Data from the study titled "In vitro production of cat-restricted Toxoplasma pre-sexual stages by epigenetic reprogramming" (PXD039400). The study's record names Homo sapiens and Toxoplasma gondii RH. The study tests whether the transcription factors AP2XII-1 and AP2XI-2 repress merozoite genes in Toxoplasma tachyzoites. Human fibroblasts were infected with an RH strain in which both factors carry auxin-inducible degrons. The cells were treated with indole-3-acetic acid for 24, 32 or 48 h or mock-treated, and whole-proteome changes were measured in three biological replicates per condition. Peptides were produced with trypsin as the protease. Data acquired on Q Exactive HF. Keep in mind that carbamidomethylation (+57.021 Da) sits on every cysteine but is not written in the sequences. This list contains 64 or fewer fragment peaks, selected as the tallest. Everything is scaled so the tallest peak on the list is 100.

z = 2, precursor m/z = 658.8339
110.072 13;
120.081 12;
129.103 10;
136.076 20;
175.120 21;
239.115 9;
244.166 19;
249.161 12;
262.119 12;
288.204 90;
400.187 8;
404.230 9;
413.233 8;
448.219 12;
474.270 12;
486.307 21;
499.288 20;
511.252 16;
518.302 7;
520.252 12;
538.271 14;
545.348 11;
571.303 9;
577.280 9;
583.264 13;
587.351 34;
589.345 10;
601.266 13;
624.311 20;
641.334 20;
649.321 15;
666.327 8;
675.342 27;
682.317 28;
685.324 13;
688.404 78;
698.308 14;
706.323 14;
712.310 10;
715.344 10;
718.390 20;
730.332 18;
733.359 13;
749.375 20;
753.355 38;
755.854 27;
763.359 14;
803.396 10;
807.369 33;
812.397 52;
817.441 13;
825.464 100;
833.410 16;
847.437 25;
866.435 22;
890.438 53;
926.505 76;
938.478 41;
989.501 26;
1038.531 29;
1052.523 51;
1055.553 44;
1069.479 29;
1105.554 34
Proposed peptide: FNETHTIADLR
Assignment confidence: almost certain, 99%
Lower-ranked matches: none in contention
Precursor mass error: +0.9 ppm
Cleavages seen: 8 of 10
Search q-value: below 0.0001
Measured neutral mass: 1315.653 Da
Order not fixed by the main ion series: F1-N2, A8-D9
Ions assigned:
H immonium: 110.072
F immonium: 120.081
y1: 175.120
b2: 262.119
y2: 288.204
y7-H2O++: 404.230
y7++: 413.233
y4: 474.270
y5: 587.351
y6: 688.404
b6-H2O: 712.310
y7: 825.464
y8: 926.505
y9-NH3: 1038.531
y9: 1055.553